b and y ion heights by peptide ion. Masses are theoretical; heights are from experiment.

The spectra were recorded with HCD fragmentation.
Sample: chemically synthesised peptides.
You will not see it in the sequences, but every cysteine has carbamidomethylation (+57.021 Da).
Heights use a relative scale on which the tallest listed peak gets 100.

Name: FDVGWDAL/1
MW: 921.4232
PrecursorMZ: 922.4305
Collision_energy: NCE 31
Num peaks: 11
203.139 12 y2
263.103 100 b2
318.166 15 y3
362.171 34 b3
419.193 55 b4
504.245 8 y4
561.267 8 y5
605.272 32 b5
660.335 10 y6
720.299 30 b6
791.336 18 b7

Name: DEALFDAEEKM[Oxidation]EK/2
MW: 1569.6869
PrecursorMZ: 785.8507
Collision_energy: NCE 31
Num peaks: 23
147.113 4 y1
245.077 52 b2
276.155 2 y2
316.114 100 b3
423.191 8 y3
429.198 21 b4
440.708 2 y7++
498.221 3 y8++
551.286 8 y4
571.755 12 y9++
576.266 3 b5
628.297 16 y10++
663.816 15 y11++
680.328 7 y5
691.293 2 b6
728.337 4 y12++
809.371 8 y6
880.408 17 y7
995.435 30 y8
1142.503 38 y9
1255.588 8 y10
1326.625 4 y11
1424.589 1 b12

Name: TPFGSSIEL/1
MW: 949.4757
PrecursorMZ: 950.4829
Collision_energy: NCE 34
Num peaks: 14
132.102 2 y1
199.108 83 b2
261.145 12 y2
346.176 74 b3
374.229 6 y3
403.198 100 b4
490.230 64 b5
548.293 2 y5
577.262 53 b6
605.314 2 y6
690.346 27 b7
752.383 3 y7
819.388 24 b8
849.435 21 y8